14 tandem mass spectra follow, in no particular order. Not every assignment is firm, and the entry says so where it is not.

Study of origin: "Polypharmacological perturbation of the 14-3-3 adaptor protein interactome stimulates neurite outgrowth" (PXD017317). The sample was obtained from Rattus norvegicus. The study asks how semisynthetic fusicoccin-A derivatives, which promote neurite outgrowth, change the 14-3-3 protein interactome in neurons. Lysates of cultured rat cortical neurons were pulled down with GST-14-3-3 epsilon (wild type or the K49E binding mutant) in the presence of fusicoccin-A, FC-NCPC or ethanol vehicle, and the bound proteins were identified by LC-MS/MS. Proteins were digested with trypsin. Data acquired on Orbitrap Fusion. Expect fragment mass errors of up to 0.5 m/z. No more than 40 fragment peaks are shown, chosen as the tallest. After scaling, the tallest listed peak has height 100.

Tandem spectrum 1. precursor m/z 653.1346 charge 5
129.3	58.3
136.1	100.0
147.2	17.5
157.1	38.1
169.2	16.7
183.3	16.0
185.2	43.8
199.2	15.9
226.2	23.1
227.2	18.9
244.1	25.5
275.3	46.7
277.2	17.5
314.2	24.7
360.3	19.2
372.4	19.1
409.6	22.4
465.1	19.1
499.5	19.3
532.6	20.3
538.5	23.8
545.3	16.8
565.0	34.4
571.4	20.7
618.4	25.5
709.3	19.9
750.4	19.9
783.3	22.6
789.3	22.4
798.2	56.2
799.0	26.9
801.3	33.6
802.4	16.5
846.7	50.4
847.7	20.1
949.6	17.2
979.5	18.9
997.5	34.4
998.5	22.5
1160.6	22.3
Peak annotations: 147.2 [y1 +K] | 275.3 [y2 +K] | 949.6 [y8] | 798.2 [y15(2+)] | 532.6 [y15(3+)] | 846.7 [y16(2+) +P] | 565.0 [y16(3+)] | 185.2 [b2 +SP] | 314.2 [b3 +E] | 571.4 [b6 +EGA] | 801.3 [b8 +ET] | 997.5 [b10 +PV] | 499.5 [b10(2+)] | 1160.6 [b11 +Y] | 129.3 [y1-18] | 979.5 [b10-18] | 157.1 [a2] | 136.1 [imm. Y] | 802.4 [b8 13C] | 998.5 [b10 13C]
Candidate sequences:
1. SPEEGAETPVYLALLPPGAEGPHGQFVQDKK (prob. 0.90)
Intensity explained: 63%

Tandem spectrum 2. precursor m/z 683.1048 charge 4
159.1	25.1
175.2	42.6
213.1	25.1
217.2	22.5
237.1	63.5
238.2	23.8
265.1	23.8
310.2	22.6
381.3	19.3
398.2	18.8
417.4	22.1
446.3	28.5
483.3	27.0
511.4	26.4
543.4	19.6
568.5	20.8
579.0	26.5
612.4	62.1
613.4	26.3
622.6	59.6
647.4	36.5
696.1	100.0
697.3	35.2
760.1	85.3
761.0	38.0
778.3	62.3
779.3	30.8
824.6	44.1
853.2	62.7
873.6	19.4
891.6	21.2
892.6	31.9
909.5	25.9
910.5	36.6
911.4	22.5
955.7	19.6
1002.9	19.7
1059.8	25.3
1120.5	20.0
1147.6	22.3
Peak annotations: 175.2 [y1 +R] | 446.3 [y4 +PSS] | 543.4 [y9(2+)] | 579.0 [y10(2+) +A] | 622.6 [y11(2+) +S] | 696.1 [y12(2+) +F] | 760.1 [y13(2+) +Q] | 853.2 [y15(2+) +GE] | 1059.8 [y19(2+)] | 778.3 [y21(3+) +IT] | 398.2 [b3 +RLQ] | 511.4 [b4 +I] | 612.4 [b5 +T] | 381.3 [b3-17] | 824.6 [b7 or y14(2+)] | 613.4 [b5 13C]
Candidate sequences:
1. RLQITPDSNGEQFSALIQREPSSR (prob. 0.99)
Intensity explained: 52% | Protein: HECT-type E3 ubiquitin transferase (Nedd4l, A0A0G2JUY1) | Taxon: Rattus norvegicus

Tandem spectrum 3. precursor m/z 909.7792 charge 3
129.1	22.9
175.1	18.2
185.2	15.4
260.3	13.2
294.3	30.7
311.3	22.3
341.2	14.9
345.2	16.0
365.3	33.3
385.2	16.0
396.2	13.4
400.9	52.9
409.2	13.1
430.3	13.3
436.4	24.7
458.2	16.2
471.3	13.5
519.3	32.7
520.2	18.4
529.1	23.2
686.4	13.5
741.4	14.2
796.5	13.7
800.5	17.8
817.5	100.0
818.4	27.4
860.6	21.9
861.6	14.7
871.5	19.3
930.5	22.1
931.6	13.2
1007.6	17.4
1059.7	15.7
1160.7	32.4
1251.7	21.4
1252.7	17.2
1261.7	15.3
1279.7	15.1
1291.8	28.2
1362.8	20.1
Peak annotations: 365.3 [y3 +AM[+15.9949]K] | 686.4 [y6 +FSS] | 1007.6 [y9 +FSS] | 519.3 [b4] | 260.3 [b4(2+)] | 800.5 [b7 +PLA] | 400.9 [b7(2+)] | 871.5 [b8 +A] | 436.4 [b8(2+)] | 1279.7 [b12] | 1261.7 [b12-18] | 1251.7 [a12] | 129.1 [y1-18 or a1] | 294.3 [y2 or b2]
Candidate sequences:
1. RHPQPLAASFSSPGSSLFSSFSSAM[+15.9949]K (prob. 0.90)
Intensity explained: 37% | Protein: Synapsin-3 (Syn3, O70441) | Taxon: Rattus norvegicus

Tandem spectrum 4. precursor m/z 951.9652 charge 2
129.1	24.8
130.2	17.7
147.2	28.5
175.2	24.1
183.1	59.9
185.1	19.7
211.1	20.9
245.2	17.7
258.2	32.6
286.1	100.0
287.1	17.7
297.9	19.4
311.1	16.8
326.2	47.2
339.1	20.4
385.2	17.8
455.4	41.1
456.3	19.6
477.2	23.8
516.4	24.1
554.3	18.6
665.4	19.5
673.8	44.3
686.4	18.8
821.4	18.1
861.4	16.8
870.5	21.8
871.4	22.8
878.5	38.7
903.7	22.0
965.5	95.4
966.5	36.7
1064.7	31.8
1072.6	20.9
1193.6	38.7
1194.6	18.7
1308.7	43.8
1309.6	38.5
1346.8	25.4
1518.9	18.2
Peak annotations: 175.2 [y1 +R] | 878.5 [y8] | 965.5 [y9 +S] | 1064.7 [y10 +V] | 1193.6 [y11 +E] | 1308.7 [y12 +D] | 1518.9 [y14 +PL] | 286.1 [b3 +DGL] | 385.2 [b4 +V] | 245.2 [y2-17] | 861.4 [y8-17] | 258.2 [a3] | 821.4 [y7 or b8-18] | 966.5 [y9 13C] | 1194.6 [y11 13C] | 1309.6 [y12 13C]
Candidate sequences:
1. DGLVPLDEVSGC[+57.0215]GTLQSR (prob. 0.99)
Intensity explained: 49% | Protein: sphingosine kinase (Sphk2, A6JB73) | Taxon: Rattus norvegicus

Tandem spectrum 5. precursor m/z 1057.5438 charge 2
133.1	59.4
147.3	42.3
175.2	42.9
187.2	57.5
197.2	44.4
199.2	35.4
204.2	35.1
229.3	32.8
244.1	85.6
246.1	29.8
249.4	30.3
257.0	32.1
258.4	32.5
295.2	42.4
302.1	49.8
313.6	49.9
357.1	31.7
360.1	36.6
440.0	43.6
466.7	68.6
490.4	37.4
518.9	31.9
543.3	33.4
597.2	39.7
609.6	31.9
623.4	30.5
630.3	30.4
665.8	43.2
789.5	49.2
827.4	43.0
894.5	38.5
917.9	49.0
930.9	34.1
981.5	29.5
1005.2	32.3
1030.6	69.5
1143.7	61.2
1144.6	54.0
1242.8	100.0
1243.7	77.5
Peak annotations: 175.2 [y1 +R] | 246.1 [y2 +A] | 490.4 [y4 +MI] | 789.5 [y7 +GLE] | 1030.6 [y9 +LQ] | 1143.7 [y10 +L] | 1242.8 [y11 +V] | 597.2 [b5-18] | 1144.6 [y10 13C] | 1243.7 [y11 13C]
Candidate sequences:
1. ELDQEQEVLLQGLEMIAR (prob. 0.90)
Intensity explained: 31% | Protein: RCG45912, isoform CRA_b (Sapcd2, F7EPX4) | Taxon: Rattus norvegicus

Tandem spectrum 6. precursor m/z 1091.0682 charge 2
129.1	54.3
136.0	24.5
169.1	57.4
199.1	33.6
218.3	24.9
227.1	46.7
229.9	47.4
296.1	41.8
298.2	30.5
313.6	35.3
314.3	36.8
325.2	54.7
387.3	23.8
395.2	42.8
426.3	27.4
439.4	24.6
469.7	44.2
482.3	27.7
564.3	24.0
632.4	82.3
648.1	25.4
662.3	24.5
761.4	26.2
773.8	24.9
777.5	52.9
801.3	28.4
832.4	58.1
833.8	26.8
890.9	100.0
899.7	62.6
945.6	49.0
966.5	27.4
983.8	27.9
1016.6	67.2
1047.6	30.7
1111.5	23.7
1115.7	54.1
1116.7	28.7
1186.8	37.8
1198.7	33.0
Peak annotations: 632.4 [y5] | 761.4 [y6 +E] | 832.4 [y7 +A] | 945.6 [y8 +L] | 1016.6 [y9 +A] | 1115.7 [y10 +V] | 1186.8 [y11 +A] | 899.7 [y17(2+)] | 983.8 [y19(2+) +PA] | 1047.6 [y20(2+) +K] | 199.1 [b2-17] | 296.1 [b3-17] | 777.5 [b8-17 or y15-18(2+)] | 1116.7 [y10 13C]
Candidate sequences:
1. SKPAPESPSNAVALAEWASIR (prob. 0.99)
Intensity explained: 41%

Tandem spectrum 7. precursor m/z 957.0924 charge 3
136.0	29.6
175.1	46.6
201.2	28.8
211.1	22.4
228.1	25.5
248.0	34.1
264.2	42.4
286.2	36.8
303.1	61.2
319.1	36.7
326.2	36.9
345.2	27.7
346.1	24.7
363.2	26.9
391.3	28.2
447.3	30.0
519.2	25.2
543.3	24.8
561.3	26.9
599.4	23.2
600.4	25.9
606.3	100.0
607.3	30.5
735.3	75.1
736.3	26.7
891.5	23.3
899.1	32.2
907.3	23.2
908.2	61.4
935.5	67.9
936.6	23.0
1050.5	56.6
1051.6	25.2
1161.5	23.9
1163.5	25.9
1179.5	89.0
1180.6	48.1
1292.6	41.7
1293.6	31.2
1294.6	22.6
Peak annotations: 175.1 [y1 +R] | 303.1 [y2 +Q] | 519.2 [y4 +SE] | 606.3 [y5 +S] | 735.3 [y6 +E] | 935.5 [y8 +SL] | 1050.5 [y9 +D] | 1179.5 [y10 +E] | 1292.6 [y11 +L] | 363.2 [b3 +QYA] | 1163.5 [b11] | 286.2 [y2-17] | 1161.5 [y10-18] | 345.2 [b3-18] | 561.3 [b5-18] | 264.2 [a2] | 136.0 [imm. Y] | 607.3 [y5 13C] | 736.3 [y6 13C] | 936.6 [y8 13C] | 1051.6 [y9 13C] | 1180.6 [y10 13C] | 1293.6 [y11 13C]
Candidate sequences:
1. QYAESTPLDGTDGNQLEDSLESSEQR (prob. 0.90)
Intensity explained: 66% | Protein: FERM domain containing 4B (Frmd4b, A0A8I5ZUV5) | Taxon: Rattus norvegicus

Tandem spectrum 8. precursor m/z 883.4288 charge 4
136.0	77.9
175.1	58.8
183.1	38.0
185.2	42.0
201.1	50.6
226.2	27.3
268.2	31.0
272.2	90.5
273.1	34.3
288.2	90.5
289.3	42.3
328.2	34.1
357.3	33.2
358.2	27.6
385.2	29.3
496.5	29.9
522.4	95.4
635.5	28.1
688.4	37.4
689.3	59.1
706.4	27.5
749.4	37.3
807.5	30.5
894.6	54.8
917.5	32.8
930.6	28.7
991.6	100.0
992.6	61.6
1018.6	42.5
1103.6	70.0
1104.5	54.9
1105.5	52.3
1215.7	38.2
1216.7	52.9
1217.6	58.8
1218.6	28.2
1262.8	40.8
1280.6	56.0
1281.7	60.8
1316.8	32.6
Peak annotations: 175.1 [y1 +R] | 522.4 [y4 +PIH] | 635.5 [y5 +L] | 706.4 [y6 +A] | 807.5 [y7 +T] | 894.6 [y8 +S] | 991.6 [y9 +P] | 496.5 [y9(2+)] | 1262.8 [y23(2+)] | 688.4 [y6-18] | 226.2 [b3-18] | 136.0 [imm. Y] | 992.6 [y9 13C]
Candidate sequences:
1. AGDNSQSAYIPMSPGPHHFDPLGYPSTALPIHR (prob. 0.90)
Intensity explained: 35% | Protein: GRB2-associated binding protein 2 (Gab2, A0ABK0LBL6) | Taxon: Rattus norvegicus

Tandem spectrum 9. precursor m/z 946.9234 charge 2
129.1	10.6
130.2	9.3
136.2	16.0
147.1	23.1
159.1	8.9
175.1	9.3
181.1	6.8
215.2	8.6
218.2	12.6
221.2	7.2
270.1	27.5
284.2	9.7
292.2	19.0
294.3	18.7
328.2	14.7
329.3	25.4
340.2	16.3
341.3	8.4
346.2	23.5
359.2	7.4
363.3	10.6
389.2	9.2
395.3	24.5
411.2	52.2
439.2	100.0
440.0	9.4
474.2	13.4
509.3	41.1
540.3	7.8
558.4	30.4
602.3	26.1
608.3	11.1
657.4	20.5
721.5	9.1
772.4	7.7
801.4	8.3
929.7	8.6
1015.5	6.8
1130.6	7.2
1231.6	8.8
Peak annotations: 294.3 [y2 +FK] | 395.3 [y3 +T] | 558.4 [y4 +Y] | 657.4 [y5 +V] | 772.4 [y6 +D] | 1015.5 [y8 +NE] | 1130.6 [y9 +D] | 1231.6 [y10 +T] | 175.1 [b2 +SS] | 389.2 [b4 +LT] | 129.1 [y1-18] | 540.3 [y4-18] | 270.1 [b3-18] | 147.1 [y1 or a2] | 136.2 [imm. Y]
Candidate sequences:
1. SSLTGSETDNEDVYTFK (prob. 0.99)
Intensity explained: 33% | Protein: GRB2-associated-binding protein 2 (Gab2, Q9EQH1) | Taxon: Rattus norvegicus

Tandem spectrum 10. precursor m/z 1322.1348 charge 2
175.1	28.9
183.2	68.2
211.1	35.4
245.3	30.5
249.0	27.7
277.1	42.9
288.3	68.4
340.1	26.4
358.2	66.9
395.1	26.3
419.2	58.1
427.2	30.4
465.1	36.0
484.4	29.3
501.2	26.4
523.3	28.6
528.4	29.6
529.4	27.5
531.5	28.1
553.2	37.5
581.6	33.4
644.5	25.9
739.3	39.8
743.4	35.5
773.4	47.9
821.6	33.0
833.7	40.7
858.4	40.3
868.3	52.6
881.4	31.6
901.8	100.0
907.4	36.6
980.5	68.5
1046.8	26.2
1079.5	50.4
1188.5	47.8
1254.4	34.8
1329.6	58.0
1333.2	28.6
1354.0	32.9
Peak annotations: 175.1 [y1 +R] | 419.2 [y3 +PF] | 980.5 [y8] | 1079.5 [y9 +V] | 1329.6 [y11 +SY] | 644.5 [b6] | 773.4 [b7 +E] | 211.1 [b2-17] | 501.2 [a5]
Candidate sequences:
1. KVTSLDELLEGESYVC[+57.0215]ASNEPFR (prob. 0.90)
Intensity explained: 25% | Protein: Serine/threonine-protein kinase DCLK2 (Dclk2, Q5MPA9) | Taxon: Rattus norvegicus

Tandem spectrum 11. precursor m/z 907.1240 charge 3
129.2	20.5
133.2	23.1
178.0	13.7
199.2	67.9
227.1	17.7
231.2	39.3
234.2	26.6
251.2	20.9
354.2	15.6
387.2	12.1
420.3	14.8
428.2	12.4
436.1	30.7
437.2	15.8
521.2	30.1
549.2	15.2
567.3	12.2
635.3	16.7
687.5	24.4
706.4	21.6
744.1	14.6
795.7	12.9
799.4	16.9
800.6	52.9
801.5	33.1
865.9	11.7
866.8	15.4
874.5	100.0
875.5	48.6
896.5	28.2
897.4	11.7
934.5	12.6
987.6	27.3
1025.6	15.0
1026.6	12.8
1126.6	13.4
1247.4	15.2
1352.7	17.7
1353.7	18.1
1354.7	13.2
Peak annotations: 1247.4 [y11] | 387.2 [b4] | 129.2 [y1-18] | 865.9 [y15(2+) or b16(2+)]
Candidate sequences:
1. LSGEQM[+15.9949]LTIKQRASNGIENDEEIK (prob. 0.60)

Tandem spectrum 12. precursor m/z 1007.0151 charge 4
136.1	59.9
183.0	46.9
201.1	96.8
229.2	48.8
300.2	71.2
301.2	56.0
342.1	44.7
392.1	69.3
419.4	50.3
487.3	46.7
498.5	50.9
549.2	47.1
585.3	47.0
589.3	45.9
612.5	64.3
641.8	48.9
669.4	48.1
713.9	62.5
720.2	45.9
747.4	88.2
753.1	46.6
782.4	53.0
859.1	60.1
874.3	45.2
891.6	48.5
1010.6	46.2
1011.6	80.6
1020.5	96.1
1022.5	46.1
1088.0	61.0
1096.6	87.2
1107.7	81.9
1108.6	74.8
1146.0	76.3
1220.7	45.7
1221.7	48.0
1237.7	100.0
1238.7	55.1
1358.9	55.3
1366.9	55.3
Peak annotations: 1020.5 [y10] | 1107.7 [y11 +S] | 1220.7 [y12 +L] | 1146.0 [y23(2+)] | 1358.9 [y27(2+)] | 201.1 [b2 +TV] | 300.2 [b3 +V] | 136.1 [imm. Y]
Candidate sequences:
1. TVVMPIAHEFSPDVVLVSAGFDAVEGHLSPLGGYSVTAR (prob. 0.60)

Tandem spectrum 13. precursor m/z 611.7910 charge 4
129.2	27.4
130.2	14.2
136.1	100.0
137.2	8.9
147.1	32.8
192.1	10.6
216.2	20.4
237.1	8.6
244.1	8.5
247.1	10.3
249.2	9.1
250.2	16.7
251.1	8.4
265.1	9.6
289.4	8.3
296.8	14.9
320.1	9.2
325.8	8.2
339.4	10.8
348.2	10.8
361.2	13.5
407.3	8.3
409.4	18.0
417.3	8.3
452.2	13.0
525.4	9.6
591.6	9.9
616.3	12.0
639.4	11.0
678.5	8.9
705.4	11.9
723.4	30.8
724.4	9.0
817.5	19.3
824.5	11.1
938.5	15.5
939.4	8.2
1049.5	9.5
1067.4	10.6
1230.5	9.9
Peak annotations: 147.1 [y1 +K] | 409.4 [y3 +YV] | 639.4 [y5 +DD] | 320.1 [y5(2+)] | 824.5 [y7 +GK] | 938.5 [y8 +N] | 1067.4 [y9 +E] | 1230.5 [y10 +Y] | 616.3 [y10(2+)] | 452.2 [b3 +C[+57.0215]KY] | 129.2 [y1-18] | 1049.5 [y9-18] | 705.4 [b6-18] | 723.4 [b6 or y12(2+)] | 136.1 [imm. Y] | 939.4 [y8 13C]
Candidate sequences:
1. C[+57.0215]KYGTLIYTNYENGKDDYVK (prob. 0.99)
Intensity explained: 56% | Protein: Glutathione S-transferase P (Gstp1, P04906) | Taxon: Rattus norvegicus

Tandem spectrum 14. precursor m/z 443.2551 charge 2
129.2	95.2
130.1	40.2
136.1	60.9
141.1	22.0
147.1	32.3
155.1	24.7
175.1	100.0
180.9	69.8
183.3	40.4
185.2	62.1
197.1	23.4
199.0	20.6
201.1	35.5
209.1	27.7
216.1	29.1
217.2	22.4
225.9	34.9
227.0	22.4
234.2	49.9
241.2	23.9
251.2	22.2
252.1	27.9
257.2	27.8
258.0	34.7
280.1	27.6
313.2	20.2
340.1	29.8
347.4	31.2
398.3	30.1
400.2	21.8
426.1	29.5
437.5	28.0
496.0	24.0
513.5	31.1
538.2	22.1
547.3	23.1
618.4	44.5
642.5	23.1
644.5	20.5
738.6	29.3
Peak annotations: 147.1 [y1 +K] | 234.2 [y2 +S] | 347.4 [y3 +I] | 258.0 [b2 +EK] | 129.2 [y1-18] | 216.1 [y2-18] | 241.2 [b2-17]
Candidate sequences:
1. EKPSPISK (prob. 0.95)
Intensity explained: 21% | Protein: Myocardin related transcription factor B (Mrtfb, A0A8I6GJE3) | Taxon: Rattus norvegicus